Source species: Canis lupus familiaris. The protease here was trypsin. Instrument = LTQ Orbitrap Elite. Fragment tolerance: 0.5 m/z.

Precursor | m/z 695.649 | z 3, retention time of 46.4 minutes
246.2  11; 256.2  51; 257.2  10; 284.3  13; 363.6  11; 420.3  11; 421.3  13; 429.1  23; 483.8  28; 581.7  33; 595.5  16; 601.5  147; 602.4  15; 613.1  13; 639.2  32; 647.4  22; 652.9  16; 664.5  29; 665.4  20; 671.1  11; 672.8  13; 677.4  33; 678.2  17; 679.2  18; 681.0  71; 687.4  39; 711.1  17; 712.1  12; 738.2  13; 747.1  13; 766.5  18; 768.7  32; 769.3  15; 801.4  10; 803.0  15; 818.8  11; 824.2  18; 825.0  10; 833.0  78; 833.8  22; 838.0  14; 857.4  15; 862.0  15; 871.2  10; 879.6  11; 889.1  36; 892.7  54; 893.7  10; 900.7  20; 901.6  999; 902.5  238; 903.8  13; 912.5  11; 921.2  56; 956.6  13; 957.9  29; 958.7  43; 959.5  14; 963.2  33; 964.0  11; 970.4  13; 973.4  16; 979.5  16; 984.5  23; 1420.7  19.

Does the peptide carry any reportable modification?
Yes, namely carbamidomethylation on the N-terminus and carbamidomethylation on C12.

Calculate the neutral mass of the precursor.
It comes to 2083.925 Da, via (m/z − 1.00728) × 3.

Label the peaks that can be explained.
256.2: a2; 639.2: y15³⁺; 768.7: y12²⁺; 833.0: y13²⁺; 901.6: y14²⁺; 957.9: y15²⁺; 984.5: y7

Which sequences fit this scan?
(cam)-IIHEDGYSEEEC(cam)KQYK (prob. 85%)